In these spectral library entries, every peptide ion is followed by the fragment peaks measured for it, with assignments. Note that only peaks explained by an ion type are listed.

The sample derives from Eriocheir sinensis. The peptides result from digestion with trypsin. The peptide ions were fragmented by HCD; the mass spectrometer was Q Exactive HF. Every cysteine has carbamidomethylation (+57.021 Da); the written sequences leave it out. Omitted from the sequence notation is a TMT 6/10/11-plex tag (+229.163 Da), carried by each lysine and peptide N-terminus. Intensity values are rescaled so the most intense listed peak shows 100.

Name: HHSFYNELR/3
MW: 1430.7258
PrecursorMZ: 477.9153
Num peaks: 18
110.0715 100 imm(H)
120.0809 12 imm(F)
136.0756 33 imm(Y)
158.0923 7 y1-NH3
175.1188 31 y1
230.1700 92 tag ion
252.6473 12 b2^2
287.1579 16 b3-H2O^2
288.2025 20 y2
296.1632 24 b3^2
339.2337 10 a1
360.6918 8 b4-H2O^2
367.2286 45 b1
471.9120 12 parent-H2O^3
531.2875 13 y4
694.3506 20 y5
841.4199 12 y6
928.4495 11 y7
Reliability: 99%